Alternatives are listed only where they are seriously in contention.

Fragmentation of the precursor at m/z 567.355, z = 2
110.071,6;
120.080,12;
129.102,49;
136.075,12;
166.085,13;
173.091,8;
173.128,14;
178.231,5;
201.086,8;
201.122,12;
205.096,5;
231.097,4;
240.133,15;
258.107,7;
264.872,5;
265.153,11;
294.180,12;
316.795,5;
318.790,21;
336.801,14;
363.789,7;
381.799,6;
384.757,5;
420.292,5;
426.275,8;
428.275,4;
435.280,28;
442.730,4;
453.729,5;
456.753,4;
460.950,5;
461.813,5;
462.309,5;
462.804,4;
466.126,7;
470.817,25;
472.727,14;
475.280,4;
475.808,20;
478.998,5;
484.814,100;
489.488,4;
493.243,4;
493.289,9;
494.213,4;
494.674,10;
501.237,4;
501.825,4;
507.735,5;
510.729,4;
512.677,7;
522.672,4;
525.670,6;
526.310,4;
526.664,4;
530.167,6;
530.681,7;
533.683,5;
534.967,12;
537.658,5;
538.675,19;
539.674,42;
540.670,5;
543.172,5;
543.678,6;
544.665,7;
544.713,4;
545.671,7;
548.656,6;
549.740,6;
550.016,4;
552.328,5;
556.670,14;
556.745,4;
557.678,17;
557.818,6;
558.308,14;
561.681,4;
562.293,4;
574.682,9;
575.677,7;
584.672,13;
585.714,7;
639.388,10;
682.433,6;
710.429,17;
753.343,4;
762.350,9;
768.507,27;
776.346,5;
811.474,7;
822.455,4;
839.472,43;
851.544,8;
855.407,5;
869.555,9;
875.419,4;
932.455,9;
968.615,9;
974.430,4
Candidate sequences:
- KRKELITVF (very likely, 85%)
Chemical formula: C53H92N14O13 | Monoisotopic mass: 1132.6968 Da | Explained intensity: 25% | Bond coverage: 3 of 8 | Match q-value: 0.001 | From protein: Transient receptor potential cation channel subfamily M member 7 (TRPM7, Q96QT4) | Position in protein: 373-381 | Residues whose order the peaks leave open: K1-I6
Peak identities:
m/z 166.085: y1 +F
m/z 265.153: y2 +V
m/z 768.507: b6
m/z 384.757: b6++
m/z 869.555: b7 +T
m/z 435.280: b7++
m/z 968.615: b8 +V
m/z 484.814: b8++
m/z 851.544: b7-H2O
m/z 426.275: b7-H2O++
m/z 475.808: b8-H2O++
m/z 120.080: immonium F

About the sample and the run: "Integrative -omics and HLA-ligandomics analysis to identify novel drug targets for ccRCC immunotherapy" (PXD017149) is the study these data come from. The sample was sourced from Homo sapiens. Recorded for this sample: material: tumor tissue; clinical group: clear cell renal cell carcinoma; extract: HLA class I peptides (W6/32 immunoprecipitation). Sample preparation did not include digestion with a protease. The measurements used LTQ Orbitrap as the mass spectrometer and HCD for fragmentation.